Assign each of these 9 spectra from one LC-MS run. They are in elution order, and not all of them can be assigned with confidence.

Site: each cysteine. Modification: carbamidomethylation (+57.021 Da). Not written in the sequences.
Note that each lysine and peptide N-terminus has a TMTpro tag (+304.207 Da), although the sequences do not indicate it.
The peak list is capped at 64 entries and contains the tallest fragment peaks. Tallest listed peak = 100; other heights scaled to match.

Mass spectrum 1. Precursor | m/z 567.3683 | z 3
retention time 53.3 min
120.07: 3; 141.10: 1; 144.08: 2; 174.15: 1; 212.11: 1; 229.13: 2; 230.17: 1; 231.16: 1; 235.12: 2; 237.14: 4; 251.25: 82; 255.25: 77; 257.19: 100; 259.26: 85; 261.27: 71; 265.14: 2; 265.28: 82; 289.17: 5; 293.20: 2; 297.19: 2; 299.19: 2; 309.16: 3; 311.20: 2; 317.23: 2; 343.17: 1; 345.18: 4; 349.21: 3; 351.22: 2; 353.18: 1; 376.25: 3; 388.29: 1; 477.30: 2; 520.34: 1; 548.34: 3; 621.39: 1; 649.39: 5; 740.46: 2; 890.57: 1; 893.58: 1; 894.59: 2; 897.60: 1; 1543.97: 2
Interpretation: ATATPAKK
Certainty: 0.90
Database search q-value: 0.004 | Order taken from the database: P5-K8
Fragment matches: b1 = 376.25; b2 = 477.30; a3 = 520.34; b3 = 548.34; a4 = 621.39; b4 = 649.39

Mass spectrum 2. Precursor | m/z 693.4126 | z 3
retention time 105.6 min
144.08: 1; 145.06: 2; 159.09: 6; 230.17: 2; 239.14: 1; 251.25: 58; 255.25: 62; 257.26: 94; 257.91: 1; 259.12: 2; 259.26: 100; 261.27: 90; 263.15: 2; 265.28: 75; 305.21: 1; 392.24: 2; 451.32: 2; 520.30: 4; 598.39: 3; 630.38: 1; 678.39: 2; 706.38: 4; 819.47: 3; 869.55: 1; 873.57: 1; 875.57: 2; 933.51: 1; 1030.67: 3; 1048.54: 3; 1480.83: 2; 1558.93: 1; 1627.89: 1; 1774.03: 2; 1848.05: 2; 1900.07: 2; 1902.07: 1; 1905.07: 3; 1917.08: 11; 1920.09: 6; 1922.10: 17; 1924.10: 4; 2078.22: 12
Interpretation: SQWLNDKFK
Certainty: 0.90
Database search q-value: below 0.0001 | Order taken from the database: none
Fragment matches: Imm-W = 159.09; whole tag = 305.21; b1 = 392.24; y1 = 451.32; b2 = 520.30; y2 = 598.39; y5++ = 630.38; a3 = 678.39; b3 = 706.38; b4 = 819.47; b5 = 933.51; b6 = 1048.54; b7 = 1480.83; y7 = 1558.93; b8 = 1627.89; p = 2078.22

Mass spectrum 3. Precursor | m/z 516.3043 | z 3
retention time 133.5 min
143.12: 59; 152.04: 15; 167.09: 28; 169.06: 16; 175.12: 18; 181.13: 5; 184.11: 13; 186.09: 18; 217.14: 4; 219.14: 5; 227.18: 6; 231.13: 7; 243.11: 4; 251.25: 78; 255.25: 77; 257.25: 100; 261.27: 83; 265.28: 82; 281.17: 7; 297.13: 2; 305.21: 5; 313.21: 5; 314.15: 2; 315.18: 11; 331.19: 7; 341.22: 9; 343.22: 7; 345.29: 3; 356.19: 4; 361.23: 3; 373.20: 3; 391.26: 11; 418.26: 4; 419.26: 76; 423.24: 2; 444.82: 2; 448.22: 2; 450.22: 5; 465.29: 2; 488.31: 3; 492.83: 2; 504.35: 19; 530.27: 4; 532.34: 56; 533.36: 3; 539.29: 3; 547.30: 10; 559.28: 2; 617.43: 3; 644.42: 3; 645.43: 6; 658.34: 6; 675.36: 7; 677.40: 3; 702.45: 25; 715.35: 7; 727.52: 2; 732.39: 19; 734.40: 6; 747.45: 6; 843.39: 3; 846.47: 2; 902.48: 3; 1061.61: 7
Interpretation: NLLGLGQQMLR
Certainty: 0.99
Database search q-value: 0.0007 | Order taken from the database: Q8-R11
Fragment matches: whole tag = 305.21; int(LGLG) = 341.22; a1 = 391.26; b1 = 419.26; y7++ = 423.24; a2 = 504.35; y4-NH3 = 530.27; b2 = 532.34; y4 = 547.30; a3 = 617.43; b3 = 645.43; y5-NH3 = 658.34; y5 = 675.36; b4 = 702.45; y6-NH3 = 715.35; y6 = 732.39; y8 = 902.48

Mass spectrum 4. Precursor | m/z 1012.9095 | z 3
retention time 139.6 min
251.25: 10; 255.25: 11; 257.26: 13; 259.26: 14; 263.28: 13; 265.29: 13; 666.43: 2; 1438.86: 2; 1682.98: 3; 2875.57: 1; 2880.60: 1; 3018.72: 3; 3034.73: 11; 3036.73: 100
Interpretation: ALMTVGKEPFPTIYVDSQK
Certainty: 0.60
Fragment matches: b8 = 1438.86; b10 = 1682.98; p = 3036.73

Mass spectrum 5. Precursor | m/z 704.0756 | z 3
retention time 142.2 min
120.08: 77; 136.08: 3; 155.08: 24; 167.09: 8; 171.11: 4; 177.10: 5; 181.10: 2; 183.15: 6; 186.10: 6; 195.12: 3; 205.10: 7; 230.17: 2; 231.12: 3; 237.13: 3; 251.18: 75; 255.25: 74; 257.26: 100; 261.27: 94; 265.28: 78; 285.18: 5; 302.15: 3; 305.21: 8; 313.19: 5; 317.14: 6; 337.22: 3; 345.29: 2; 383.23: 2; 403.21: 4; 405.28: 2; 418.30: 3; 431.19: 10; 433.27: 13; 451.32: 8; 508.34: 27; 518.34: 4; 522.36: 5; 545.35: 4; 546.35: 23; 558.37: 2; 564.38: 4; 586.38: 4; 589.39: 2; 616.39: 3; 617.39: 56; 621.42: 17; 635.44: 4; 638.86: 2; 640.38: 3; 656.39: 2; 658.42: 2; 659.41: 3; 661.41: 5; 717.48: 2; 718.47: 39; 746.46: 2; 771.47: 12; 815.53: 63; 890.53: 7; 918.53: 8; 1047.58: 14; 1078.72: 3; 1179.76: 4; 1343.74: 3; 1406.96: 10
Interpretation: QIAPGFEFTPPLGK
Certainty: 0.99
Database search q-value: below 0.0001 | Order taken from the database: P4-G5, F8-T9
Fragment matches: Imm-F = 120.08; int(PGF) = 302.15; whole tag = 305.21; a1 = 405.28; int(PGFE) = 431.19; b1 = 433.27; y1 = 451.32; y2 = 508.34; b2 = 546.35; b3 = 617.39; y3 = 621.42; y4 = 718.47; b5 = 771.47; y5 = 815.53; a6 = 890.53; b6 = 918.53; b7 = 1047.58

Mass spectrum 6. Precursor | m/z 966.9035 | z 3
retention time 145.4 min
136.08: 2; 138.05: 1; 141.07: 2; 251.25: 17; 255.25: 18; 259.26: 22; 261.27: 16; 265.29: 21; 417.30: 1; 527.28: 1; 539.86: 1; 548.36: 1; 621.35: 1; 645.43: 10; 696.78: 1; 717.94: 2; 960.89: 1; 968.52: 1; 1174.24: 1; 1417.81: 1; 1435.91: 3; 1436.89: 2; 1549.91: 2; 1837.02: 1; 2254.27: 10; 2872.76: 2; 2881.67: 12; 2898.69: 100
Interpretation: SPVASIVYDLNPNFKPPK
Certainty: 0.60
Fragment matches: Imm-Y = 136.08; y2 = 548.36; y3 = 645.43; p-H2O+++ = 960.89; y7 = 1435.91; y8 = 1549.91; b15 = 2254.27; p = 2898.69

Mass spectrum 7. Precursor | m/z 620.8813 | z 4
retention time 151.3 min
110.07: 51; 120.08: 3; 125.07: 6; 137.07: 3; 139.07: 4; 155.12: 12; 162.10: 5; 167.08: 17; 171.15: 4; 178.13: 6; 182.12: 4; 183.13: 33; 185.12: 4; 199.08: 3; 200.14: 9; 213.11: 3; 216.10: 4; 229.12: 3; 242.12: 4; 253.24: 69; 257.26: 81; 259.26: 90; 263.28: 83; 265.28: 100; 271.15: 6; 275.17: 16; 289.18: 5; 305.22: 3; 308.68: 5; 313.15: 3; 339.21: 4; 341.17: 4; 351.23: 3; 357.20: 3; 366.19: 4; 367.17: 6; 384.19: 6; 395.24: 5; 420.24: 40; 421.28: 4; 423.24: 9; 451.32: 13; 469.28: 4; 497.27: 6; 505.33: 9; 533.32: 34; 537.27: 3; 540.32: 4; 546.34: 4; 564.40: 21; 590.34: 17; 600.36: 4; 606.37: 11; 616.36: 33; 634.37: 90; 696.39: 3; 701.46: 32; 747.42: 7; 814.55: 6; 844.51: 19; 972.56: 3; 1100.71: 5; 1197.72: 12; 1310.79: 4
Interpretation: DITPLQVVLPNTALHLK
Certainty: 0.99
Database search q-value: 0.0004 | Order taken from the database: P4-L5, P10-A13
Fragment matches: Imm-H = 110.07; int(PNT) = 313.15; y3++ = 351.23; int(PNTA) = 384.19; b1 = 420.24; int(TALH) = 423.24; y1 = 451.32; int(PNTAL) = 497.27; a2 = 505.33; b2 = 533.32; y12+++ = 546.34; y2 = 564.40; a3 = 606.37; b3-H2O = 616.36; b3 = 634.37; y3 = 701.46; y4 = 814.55; b5 = 844.51; b6 = 972.56; y8 = 1197.72; y9 = 1310.79

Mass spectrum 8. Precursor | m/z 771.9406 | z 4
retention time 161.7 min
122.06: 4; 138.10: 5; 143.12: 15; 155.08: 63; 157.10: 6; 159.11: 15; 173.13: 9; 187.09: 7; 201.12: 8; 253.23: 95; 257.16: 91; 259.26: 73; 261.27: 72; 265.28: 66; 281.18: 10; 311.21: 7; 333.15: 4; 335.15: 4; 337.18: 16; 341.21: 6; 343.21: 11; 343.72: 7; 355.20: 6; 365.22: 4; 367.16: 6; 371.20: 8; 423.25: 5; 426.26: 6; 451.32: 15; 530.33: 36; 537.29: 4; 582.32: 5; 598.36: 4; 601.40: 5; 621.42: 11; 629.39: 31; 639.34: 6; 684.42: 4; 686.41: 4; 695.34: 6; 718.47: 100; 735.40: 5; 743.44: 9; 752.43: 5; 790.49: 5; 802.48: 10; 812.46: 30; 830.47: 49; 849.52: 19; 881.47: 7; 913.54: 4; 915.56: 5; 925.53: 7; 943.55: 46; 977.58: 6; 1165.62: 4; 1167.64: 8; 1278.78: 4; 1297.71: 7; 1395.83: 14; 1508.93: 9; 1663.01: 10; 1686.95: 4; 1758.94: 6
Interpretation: GPAVGGSLPGISVQGLEGNLQMPGIK
Certainty: 0.90
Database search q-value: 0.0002 | Order taken from the database: G1-A3, P9-G15, L16-L20, G24-I25
Fragment matches: int(GSLP) = 355.20; y1 = 451.32; b3 = 530.33; int(PGISVQ) = 582.32; a4 = 601.40; y3 = 621.42; b4 = 629.39; b5 = 686.41; y4 = 718.47; b6 = 743.44; y11++ = 752.43; b7-H2O = 812.46; b7 = 830.47; y5 = 849.52; a8 = 915.56; b8 = 943.55; y6 = 977.58

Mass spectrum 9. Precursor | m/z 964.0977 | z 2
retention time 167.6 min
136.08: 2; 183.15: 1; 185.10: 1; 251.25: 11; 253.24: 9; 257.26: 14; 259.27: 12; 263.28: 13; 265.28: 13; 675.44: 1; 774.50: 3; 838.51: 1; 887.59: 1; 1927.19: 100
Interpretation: SGLLVLTTPLATLAPR
Certainty: 0.90
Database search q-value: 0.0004 | Order taken from the database: S1-L4, P9-R16
Fragment matches: b4 = 675.44; b5 = 774.50; y8 = 838.51; b6 = 887.59; p = 1927.19

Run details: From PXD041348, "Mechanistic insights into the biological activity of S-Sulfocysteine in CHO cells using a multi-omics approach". The sample comes from Cricetulus griseus. The study examines how S-sulfocysteine, a cysteine derivative used in feeds, is taken up and metabolized by antibody-producing CHO-K1 GS cells during a fed-batch process. Cells fed cysteine or S-sulfocysteine were sampled over culture days for metabolomics and TMT-based proteomics. These runs are high-pH fractions of one TMT-multiplexed day-10 proteome sample. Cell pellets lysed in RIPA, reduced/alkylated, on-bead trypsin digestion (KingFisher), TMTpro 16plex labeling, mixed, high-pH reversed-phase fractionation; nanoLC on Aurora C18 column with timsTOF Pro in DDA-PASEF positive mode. Sample conditions: run type: fraction series; strain: CHO-K1 GS; material: cells; extract: tryptic peptides, high pH reversed-phase fraction; fraction: fraction 4. Cleaved with trypsin. Source instrument: timsTOF Pro.